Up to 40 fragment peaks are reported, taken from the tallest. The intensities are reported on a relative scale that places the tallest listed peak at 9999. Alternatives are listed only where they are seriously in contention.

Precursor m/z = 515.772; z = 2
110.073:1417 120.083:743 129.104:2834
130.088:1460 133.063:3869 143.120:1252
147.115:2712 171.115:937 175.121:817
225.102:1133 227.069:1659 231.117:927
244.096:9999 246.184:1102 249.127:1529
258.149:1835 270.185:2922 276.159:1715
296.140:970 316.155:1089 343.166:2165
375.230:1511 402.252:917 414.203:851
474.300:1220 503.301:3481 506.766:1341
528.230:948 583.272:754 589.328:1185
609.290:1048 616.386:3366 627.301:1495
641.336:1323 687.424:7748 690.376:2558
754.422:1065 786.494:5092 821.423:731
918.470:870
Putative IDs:
1. EFIDHLEK, 0.95
Mods: none
Chemical formula: C47H71N11O15
Calculated mass: 1029.5131 Da
Intensity explained: 19%
Bond coverage: 4 of 7
Precursor neutral mass: 1029.529 Da
Residues whose order the peaks leave open: E1-F2, D4-L6
Assigned peaks: {"147.115": "y1", "276.159": "y2", "641.336": "y5", "754.422": "y6", "130.088": "y1-NH3", "258.149": "y2-H2O", "249.127": "a2", "506.766": "prec-H2O++", "110.073": "immonium H", "120.083": "immonium F"}

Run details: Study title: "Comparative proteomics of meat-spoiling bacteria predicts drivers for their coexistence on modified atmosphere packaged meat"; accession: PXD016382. Conditions of this sample: material: bacterial cells; medium: meat simulation medium; time: exponential growth phase. Digestion of the proteins employed trypsin. Instrument: Q Exactive HF-X (fragmentation by HCD).